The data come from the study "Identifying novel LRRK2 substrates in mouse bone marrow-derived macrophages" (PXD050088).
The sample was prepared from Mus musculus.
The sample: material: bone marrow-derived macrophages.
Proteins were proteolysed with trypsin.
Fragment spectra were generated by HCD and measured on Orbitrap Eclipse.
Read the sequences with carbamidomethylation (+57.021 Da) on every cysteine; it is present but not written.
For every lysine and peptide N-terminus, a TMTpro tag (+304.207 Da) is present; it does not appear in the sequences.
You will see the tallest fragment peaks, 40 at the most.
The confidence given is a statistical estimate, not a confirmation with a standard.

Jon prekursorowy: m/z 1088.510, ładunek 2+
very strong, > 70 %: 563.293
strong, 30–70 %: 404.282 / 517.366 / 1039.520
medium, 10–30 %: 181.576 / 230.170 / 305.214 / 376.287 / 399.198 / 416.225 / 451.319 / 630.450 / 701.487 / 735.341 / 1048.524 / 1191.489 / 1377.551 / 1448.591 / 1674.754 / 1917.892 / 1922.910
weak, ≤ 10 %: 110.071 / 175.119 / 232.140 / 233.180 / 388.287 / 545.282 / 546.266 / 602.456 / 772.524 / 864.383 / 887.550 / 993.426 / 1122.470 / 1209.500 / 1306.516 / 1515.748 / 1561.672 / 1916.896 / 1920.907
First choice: VLLAADS[Phospho]EEEGDFPSGR
Chance of being right: 99%
Modifications: phosphorylation on S7 | Chemical formula: C84[13C]7H144N21[15N]2O36P | Cleavages seen: 14 of 16 | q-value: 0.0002 | Organism: Mus musculus
Fragment matches: 175.119: y1, 232.140: y2, 416.225: y4, 563.293: y5, 735.341: y7, 864.383: y8, 993.426: y9, 1122.470: y10, 404.282: b1, 517.366: b2, 630.450: b3, 701.487: b4, 772.524: b5, 887.550: b6, 399.198: y4-NH3, 545.282: y5-H2O, 546.266: y5-NH3, 1191.489: y11-H3PO4, 1306.516: y12-H3PO4, 1377.551: y13-H3PO4, 1448.591: y14-H3PO4, 1561.672: y15-H3PO4, 1674.754: y16-H3PO4, 1515.748: b12-H3PO4, 376.287: a1, 602.456: a3, 1039.520: precursor-H3PO4^2+, 305.214: whole tag